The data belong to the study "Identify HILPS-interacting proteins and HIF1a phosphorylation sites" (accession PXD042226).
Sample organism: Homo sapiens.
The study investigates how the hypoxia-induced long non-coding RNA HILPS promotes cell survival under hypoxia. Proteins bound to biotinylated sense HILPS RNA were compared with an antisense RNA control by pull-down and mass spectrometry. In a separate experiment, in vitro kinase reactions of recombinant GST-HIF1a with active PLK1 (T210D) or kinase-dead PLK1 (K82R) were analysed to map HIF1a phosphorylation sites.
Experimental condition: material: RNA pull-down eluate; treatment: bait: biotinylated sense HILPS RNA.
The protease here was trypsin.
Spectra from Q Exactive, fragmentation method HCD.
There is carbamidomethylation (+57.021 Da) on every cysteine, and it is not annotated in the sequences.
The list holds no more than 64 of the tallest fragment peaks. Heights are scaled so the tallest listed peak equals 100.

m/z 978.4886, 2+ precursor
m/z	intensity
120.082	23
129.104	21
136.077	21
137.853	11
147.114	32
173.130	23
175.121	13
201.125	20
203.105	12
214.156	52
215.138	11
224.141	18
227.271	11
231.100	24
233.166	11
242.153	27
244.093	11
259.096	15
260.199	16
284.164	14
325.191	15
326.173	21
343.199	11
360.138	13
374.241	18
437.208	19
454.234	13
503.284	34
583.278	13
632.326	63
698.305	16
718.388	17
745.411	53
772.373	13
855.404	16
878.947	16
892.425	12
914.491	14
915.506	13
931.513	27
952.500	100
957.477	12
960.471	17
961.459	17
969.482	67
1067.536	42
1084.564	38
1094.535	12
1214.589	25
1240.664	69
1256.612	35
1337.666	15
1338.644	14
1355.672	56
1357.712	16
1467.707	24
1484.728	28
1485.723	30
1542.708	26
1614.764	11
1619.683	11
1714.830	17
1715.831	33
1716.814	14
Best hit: QLTEEDGVH(ox)SVIEENIK, 90%
Modified residues: oxidation on H9 | Mass error: +7.3 ppm | Share of listed intensity explained: 63% | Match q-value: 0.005 | From protein: Acetyl-CoA carboxylase 1 (ACACA, Q13085) | Residues: 2277-2293 | Organism: Homo sapiens
Fragment assignments: 147.114 = y1, 260.199 = y2, 374.241 = y3, 503.284 = y4, 632.326 = y5, 745.411 = y6, 931.513 = y8, 1084.564 = y9, 1240.664 = y11, 1355.672 = y12, 1484.728 = y13, 1714.830 = y15, 242.153 = b2, 343.199 = b3, 129.104 = y1-H2O, 914.491 = y8-NH3, 1067.536 = y9-NH3, 1337.666 = y12-H2O, 1338.644 = y12-NH3, 1467.707 = y13-NH3, 224.141 = b2-H2O, 325.191 = b3-H2O, 326.173 = b3-NH3, 454.234 = b4-H2O, 583.278 = b5-H2O, 698.305 = b6-H2O, 214.156 = a2, 969.482 = prec-H2O^2+, 203.105 = int(TE-CO), 215.138 = int(LT), 231.100 = int(TE), 244.093 = int(EN), 360.138 = int(TEE), 1485.723 = y13 iso1, 1715.831 = y15 iso1